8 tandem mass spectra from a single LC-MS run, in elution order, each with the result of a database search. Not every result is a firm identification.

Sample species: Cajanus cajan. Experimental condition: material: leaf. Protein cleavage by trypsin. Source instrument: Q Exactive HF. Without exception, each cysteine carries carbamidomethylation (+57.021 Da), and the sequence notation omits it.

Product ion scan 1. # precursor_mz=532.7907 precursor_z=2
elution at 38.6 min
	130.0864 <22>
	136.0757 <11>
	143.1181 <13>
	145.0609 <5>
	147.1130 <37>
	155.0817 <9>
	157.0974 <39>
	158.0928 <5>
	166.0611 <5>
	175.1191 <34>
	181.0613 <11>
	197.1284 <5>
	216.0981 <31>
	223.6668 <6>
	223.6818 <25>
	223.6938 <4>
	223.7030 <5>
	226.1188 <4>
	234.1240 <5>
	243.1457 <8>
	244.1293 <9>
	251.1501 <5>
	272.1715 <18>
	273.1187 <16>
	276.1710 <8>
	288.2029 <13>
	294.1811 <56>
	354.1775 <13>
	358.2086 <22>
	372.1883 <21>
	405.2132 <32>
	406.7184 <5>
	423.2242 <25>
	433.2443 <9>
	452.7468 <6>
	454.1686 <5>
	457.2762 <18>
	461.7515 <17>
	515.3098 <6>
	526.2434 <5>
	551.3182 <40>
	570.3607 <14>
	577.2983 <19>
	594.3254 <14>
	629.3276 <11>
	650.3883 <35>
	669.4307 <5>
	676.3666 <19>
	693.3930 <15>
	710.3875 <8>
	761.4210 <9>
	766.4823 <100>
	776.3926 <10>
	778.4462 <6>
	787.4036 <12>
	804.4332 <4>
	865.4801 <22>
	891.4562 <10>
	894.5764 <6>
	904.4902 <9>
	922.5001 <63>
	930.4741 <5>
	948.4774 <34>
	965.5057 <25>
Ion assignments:
  147.1130 y1 +K
  294.1811 y2 +F
  423.2242 y3 +E
  551.3182 y4 +K
  650.3883 y5 +V
  778.4462 y6 +Q
  865.4801 y7 +S
  433.2443 y7++
  922.5001 y8 +G
  461.7515 y8++
  130.0864 y1-NH3
  276.1710 y2-H2O
  405.2132 y3-H2O
  761.4210 y6-NH3
  904.4902 y8-H2O
  452.7468 y8-H2O++
  273.1187 int(GSQ)
  372.1883 int(GSQV)
What it could be:
- (carb)-VGSQVKEFK [low]
- VGSQVK(carb)EFK [low]
Protein match: Enoyl reductase (ER) domain-containing protein (KK1_001103, A0A151SJE7) | Neutral mass: 1063.567 Da

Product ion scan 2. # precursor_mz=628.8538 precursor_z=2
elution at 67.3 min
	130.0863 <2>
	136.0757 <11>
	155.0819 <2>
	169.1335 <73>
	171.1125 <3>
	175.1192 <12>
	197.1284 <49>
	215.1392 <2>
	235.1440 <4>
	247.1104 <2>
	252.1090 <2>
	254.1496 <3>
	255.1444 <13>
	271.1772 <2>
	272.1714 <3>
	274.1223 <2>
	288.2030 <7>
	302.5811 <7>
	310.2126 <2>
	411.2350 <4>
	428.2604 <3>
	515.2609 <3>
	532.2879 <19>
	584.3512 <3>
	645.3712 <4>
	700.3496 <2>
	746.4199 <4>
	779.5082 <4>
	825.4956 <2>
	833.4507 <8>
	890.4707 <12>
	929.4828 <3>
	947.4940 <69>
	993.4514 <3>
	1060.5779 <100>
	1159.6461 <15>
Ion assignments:
  175.1192 y1 +R
  272.1714 y2 +P
  532.2879 y4 +PY
  645.3712 y5 +L
  746.4199 y6 +T
  833.4507 y7 +S
  890.4707 y8 +G
  947.4940 y9 +G
  1060.5779 y10 +L
  1159.6461 y11 +V
  197.1284 b2 +PV
  310.2126 b3 +L
  255.1444 y2-NH3
  515.2609 y4-NH3
  929.4828 y9-H2O
  169.1335 a2
  171.1125 int(LG)
  215.1392 int(TL)
  136.0757 immonium Y
What it could be:
- PVLGGSTLPYPR [high]
Explained intensity: 88% | Cleavages seen: 10 of 11 | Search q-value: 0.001 | Neutral mass: 1255.693 Da

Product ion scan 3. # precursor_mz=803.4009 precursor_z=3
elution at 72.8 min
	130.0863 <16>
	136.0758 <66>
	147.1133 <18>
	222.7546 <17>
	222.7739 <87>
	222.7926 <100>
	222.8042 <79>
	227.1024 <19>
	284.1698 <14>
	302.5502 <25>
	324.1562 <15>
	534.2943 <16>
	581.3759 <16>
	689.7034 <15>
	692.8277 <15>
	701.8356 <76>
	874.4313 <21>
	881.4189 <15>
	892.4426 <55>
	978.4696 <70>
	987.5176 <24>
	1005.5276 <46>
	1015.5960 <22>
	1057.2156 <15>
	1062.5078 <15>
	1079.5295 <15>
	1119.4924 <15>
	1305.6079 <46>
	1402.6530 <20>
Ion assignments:
  147.1133 y1 +K
  284.1698 y2 +H
  881.4189 y7
  978.4696 y8 +P
  1079.5295 y9 +T
  1305.6079 y11 +PE
  1402.6530 y12 +P
  701.8356 y12++
  892.4426 b8
  1005.5276 b9 +I
  1062.5078 b19++
  130.0863 y1-NH3
  692.8277 y12-H2O++
  874.4313 b8-H2O
  987.5176 b9-H2O
  227.1024 int(PE)
  324.1562 int(PPE)
  136.0758 immonium Y
What it could be:
- KAEEYLGTIPPETPYSAFEHK picked at isotope +1 [fairly high]
Explained intensity: 58% | Cleavages seen: 8 of 20 | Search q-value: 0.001 | Protein match: Sucrose synthase (KK1_004072, A0A151SSH8) | Neutral mass: 2407.181 Da (M+1 peak)

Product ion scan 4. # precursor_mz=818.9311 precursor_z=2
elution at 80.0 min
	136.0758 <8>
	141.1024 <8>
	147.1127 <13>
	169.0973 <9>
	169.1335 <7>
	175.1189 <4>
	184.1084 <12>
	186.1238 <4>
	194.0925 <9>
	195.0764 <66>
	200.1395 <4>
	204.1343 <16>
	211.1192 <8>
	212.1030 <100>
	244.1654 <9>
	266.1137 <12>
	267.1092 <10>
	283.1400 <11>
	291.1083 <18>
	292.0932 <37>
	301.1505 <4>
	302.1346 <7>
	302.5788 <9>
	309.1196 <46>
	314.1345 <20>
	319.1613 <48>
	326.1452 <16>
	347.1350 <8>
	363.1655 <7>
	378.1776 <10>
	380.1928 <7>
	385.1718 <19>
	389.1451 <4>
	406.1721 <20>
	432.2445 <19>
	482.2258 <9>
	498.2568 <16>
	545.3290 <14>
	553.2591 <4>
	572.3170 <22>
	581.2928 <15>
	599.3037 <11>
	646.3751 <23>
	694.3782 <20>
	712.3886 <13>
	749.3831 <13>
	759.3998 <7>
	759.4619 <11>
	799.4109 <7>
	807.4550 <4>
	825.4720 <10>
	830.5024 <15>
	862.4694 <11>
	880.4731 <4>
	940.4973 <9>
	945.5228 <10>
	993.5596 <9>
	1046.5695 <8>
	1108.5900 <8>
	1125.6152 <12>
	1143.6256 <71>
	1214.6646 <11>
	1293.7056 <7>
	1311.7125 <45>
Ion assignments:
  147.1127 y1 +K
  204.1343 y2 +G
  319.1613 y3 +N(deam)
  432.2445 y4 +L
  545.3290 y5 +L
  646.3751 y6 +T
  759.4619 y7 +L
  830.5024 y8 +A
  945.5228 y9 +D
  1046.5695 y10 +T
  1143.6256 y11 +P
  572.3170 y11++
  1214.6646 y12 +A
  1311.7125 y13 +P
  212.1030 b2 +NP
  326.1452 b3 +N
  186.1238 y2-H2O
  301.1505 y3-H2O
  302.1346 y3-NH3
  1125.6152 y11-H2O
  1293.7056 y13-H2O
  194.0925 b2-H2O
  195.0764 b2-NH3
  309.1196 b3-NH3
  406.1721 b4-NH3
  184.1084 a2
  141.1024 int(PA-CO)
  169.0973 int(PA)
  283.1400 int(NPA)
  314.1345 int(PTD)
  380.1928 int(PNPA)
  385.1718 int(APTD)
  482.2258 int(PAPTD)
  498.2568 int(PTDAL)
  553.2591 int(PAPTDA)
  599.3037 int(PTDALT)
What it could be:
- NPNPAPTDALTLLN(deam)GK [high]
Explained intensity: 72% | Cleavages seen: 14 of 15 | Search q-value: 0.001 | Protein match: Plastid lipid-associated protein/fibrillin conserved domain-containing protein (KK1_017258, A0A151T6N6) | Neutral mass: 1635.848 Da

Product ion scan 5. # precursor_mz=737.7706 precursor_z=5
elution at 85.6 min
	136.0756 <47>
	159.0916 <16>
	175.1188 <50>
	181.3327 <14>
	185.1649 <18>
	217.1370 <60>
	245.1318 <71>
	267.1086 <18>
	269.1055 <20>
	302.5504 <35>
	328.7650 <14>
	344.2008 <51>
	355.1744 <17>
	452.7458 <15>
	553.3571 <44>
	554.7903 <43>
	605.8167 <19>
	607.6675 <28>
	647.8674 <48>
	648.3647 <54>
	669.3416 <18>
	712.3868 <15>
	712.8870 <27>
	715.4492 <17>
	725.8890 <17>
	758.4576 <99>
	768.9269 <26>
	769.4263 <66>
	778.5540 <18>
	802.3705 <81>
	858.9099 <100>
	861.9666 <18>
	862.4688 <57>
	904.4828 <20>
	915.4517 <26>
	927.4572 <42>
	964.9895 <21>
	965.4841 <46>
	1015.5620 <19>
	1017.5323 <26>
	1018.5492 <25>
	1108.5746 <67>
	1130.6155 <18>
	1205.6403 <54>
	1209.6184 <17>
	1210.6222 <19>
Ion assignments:
  175.1188 y1 +R
  553.3571 y4 +KLH
  1108.5746 y9
  554.7903 y9++
  1209.6184 y10 +T
  669.3416 y11++ +Q
  725.8890 y12++ +L
  927.4572 y16++
  267.1086 b2 +HE
  802.3705 b13++
  858.9099 b14++ +L
  915.4517 b15++ +I
  964.9895 b16++ +V
  136.0756 immonium Y
  965.4841 b16++ isotope
  1210.6222 y10 isotope
What it could be:
- HELGM(ox)NYNFIRPDLIVGSCLQTPEDVDKLHR picked at isotope +2 [fairly high]
Explained intensity: 40% | Cleavages seen: 11 of 30 | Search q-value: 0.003 | Protein match: Dual specificity protein phosphatase 4 (KK1_023066, A0A151T0U4) | Neutral mass: 3683.817 Da (M+2 peak)

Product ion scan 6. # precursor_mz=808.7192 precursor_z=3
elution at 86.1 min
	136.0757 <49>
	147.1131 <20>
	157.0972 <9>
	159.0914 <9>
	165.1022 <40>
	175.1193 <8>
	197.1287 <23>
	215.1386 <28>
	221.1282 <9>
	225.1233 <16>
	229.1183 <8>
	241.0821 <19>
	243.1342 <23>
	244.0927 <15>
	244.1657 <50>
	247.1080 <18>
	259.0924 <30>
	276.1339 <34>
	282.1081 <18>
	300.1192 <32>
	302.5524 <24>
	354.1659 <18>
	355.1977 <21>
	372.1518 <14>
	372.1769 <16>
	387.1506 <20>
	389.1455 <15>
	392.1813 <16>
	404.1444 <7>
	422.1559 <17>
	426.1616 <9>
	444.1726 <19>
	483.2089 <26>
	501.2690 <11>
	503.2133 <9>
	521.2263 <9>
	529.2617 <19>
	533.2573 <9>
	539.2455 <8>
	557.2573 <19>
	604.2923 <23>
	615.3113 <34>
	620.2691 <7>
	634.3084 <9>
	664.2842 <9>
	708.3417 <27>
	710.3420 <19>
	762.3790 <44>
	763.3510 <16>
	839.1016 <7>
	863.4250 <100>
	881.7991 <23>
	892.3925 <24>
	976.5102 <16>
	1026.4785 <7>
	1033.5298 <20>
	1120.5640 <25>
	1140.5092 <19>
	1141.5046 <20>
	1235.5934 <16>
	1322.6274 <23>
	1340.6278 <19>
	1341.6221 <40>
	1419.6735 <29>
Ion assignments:
  147.1131 y1 +K
  244.1657 y2 +P
  501.2690 y4 +EQ
  615.3113 y5 +N
  762.3790 y6 +F
  863.4250 y7 +T
  976.5102 y8 +I
  1033.5298 y9 +G
  1120.5640 y10 +S
  1235.5934 y11 +D
  1322.6274 y12 +S
  1419.6735 y13 +P
  710.3420 y13++
  243.1342 b2 +EL
  372.1769 b3 +E
  664.2842 b5 +Q(deam)Y
  763.3510 b6 +V
  892.3925 b7 +E
  355.1977 y3-NH3
  225.1233 b2-H2O
  354.1659 b3-H2O
  483.2089 b4-H2O
  215.1386 a2
  229.1183 int(VE)
  241.0821 int(EQ(deam)-H2O)
  244.0927 int(NE)
  259.0924 int(EQ(deam))
  282.1081 int(PSD-H2O)
  300.1192 int(PSD)
  372.1518 int(NEQ)
  387.1506 int(PSDS)
  392.1813 int(Q(deam)YV)
  404.1444 int(EQ(deam)Y-H2O)
  422.1559 int(EQ(deam)Y)
  444.1726 int(PSDSG)
  521.2263 int(EQ(deam)YV)
  557.2573 int(PSDSGI)
  136.0757 immonium Y
What it could be:
- ELEQ(deam)YVEIPSDSGITFNEQPK [high]
Explained intensity: 67% | Cleavages seen: 17 of 20 | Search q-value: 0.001 | Protein match: 2,3-bisphosphoglycerate-independent phosphoglycerate mutase (KK1_036212, A0A151RIP9) | Neutral mass: 2423.136 Da

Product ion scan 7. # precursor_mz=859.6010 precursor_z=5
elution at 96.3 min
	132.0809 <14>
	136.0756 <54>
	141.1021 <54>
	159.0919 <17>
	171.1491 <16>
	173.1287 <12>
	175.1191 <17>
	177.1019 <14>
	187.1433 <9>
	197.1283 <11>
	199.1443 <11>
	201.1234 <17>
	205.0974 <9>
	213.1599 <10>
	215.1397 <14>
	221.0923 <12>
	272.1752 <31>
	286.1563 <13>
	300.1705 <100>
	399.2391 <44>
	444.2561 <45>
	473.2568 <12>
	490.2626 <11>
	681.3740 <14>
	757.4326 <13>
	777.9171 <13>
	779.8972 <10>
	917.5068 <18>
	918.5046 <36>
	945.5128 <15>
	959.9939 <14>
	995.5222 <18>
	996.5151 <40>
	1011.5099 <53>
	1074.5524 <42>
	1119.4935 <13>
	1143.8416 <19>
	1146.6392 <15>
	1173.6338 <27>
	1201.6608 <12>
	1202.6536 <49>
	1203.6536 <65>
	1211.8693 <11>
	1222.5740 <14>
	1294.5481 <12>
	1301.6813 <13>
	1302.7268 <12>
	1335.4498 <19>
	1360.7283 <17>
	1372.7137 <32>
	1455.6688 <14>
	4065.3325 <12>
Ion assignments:
  175.1191 y1 +R
  444.2561 y4 +PTA
  757.4326 y7 +GQK
  945.5128 y9 +TS
  473.2568 y9++
  1074.5524 y10 +E
  1301.6813 y12 +QV
  1372.7137 y13 +A
  779.8972 y14++ +W
  1011.5099 y19++
  1222.5740 y22++ +CFD
  1455.6688 y26++
  1119.4935 y30+++
  300.1705 b2 +IW
  399.2391 b3 +V
  272.1752 a2
  171.1491 int(VV-CO)
  177.1019 int(GF-CO)
  199.1443 int(VV)
  205.0974 int(GF)
  221.0923 int(YG)
  286.1563 int(WV)
  136.0756 immonium Y
  159.0919 immonium W
What it could be:
- IWVVYGFAGEEMDDVHCFDPAHGTWAQVETSGQKPTAR picked at isotope +2 [fairly high]
Explained intensity: 52% | Cleavages seen: 14 of 37 | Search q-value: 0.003 | Protein match: Nitrile-specifier protein 5 (KK1_041683, A0A151R3V5) | Neutral mass: 4292.969 Da (M+2 peak)

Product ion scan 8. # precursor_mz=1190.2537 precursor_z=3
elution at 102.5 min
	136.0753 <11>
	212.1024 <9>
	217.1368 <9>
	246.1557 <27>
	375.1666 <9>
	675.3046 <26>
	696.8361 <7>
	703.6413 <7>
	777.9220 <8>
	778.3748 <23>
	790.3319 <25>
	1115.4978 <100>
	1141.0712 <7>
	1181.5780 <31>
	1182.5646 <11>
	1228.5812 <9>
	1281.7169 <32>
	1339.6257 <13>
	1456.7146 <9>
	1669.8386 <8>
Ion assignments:
  246.1557 y2 +AR
  675.3046 y6
  790.3319 y7 +D
  1115.4978 y10 +PLD
  1228.5812 y11 +L
  1181.5780 b11
  696.8361 b13++ +PN
  778.3748 b14++ +Y
  212.1024 int(PN)
  375.1666 int(PNY)
  136.0753 immonium Y
What it could be:
- VILGTHTSENEPNYLMLAQVQLPLDDAENDAR picked at isotope +2 [fairly high]
Explained intensity: 73% | Cleavages seen: 8 of 31 | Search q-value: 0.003 | Protein match: WD-40 repeat-containing protein MSI1 (KK1_027956, A0A151S616) | Neutral mass: 3567.739 Da (M+2 peak)